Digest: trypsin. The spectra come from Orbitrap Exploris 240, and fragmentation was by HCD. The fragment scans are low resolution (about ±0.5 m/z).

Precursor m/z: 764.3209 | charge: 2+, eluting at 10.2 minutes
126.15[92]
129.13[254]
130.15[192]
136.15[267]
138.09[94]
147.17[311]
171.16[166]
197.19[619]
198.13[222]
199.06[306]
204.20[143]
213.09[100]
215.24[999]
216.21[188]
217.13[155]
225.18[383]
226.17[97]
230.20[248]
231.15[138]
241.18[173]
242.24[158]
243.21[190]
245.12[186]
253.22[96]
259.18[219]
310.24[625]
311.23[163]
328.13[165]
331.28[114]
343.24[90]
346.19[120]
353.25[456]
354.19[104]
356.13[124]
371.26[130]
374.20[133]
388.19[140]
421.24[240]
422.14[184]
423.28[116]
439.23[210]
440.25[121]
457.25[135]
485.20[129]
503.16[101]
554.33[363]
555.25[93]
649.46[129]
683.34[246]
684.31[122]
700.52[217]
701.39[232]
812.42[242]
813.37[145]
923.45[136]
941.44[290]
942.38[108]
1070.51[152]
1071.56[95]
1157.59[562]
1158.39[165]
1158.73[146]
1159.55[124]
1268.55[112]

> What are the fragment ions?
147.17 = y1 | 310.24 = y2 | 439.23 = y3 | 554.33 = y4 | 683.34 = y5 | 812.42 = y6 | 941.44 = y7 | 1070.51 = y8 | 1157.59 = y9 | 243.21 = b2 | 371.26 = b3 | 129.13 = y1-H2O | 421.24 = y3-H2O | 923.45 = y7-H2O | 1268.55 = y10-NH3 | 225.18 = b2-H2O | 353.25 = b3-H2O | 215.24 = a2 | 343.24 = a3 | 136.15 = imm(Y) | 555.25 = y4 iso1 | 684.31 = y5 iso1 | 813.37 = y6 iso1 | 942.38 = y7 iso1 | 1071.56 = y8 iso1 | 1158.39 = y9 iso1

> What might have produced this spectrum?
1. ELQSEEEEDEYK (confidence 99%)

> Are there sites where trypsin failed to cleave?
No.

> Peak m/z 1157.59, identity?
m/z 1157.59 represents y9, namely the last 9 residues (SEEEEDEYK), charge 1+.

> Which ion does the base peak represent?
The signal at m/z 215.24 is annotated a2: the first 2 residues (EL), charge 1+, minus CO.